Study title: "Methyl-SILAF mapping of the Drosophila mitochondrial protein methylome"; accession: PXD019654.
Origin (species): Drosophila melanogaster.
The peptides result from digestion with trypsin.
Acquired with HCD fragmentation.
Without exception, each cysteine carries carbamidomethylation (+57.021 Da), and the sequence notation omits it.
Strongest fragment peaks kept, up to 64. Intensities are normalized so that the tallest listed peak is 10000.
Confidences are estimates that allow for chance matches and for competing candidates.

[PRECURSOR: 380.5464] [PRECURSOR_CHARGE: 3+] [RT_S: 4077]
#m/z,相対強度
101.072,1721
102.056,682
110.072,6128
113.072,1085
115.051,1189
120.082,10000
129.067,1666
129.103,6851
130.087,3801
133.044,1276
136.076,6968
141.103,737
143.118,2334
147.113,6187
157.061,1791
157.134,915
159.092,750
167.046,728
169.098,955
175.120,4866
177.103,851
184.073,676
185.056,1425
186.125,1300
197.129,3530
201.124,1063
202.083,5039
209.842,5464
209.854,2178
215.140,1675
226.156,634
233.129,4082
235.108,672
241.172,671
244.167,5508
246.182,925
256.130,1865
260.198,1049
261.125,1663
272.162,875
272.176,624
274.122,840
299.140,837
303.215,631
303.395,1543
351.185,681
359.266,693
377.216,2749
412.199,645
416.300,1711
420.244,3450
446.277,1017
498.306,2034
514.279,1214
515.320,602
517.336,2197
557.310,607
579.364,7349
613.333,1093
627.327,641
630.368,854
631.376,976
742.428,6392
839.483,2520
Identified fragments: 579.364 y4+; 136.076 immonium Y; 742.428 y5+; 202.083 b2+; 175.120 y1+; 420.244 y6++; 839.483 y6+; 416.300 y3+; 185.056 b2-NH3+; 184.073 b2-H2O+; 303.215 y2+
Putative peptide: SNVPYYLKR (very strong)
Elemental formula: C53H82N14O14
Theoretical neutral mass: 1138.6135 Da
Share of listed intensity explained: 29%
Bond coverage: 7 of 8
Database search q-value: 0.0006
Protein match: Acetyl-CoA acetyltransferase 1, isoform A (Acat1, Q9W3N9)
Protein positions: 140-148
Protein's organism: Drosophila melanogaster
Observed mass: 1138.617 Da
Residues the ladder does not order: S1-N2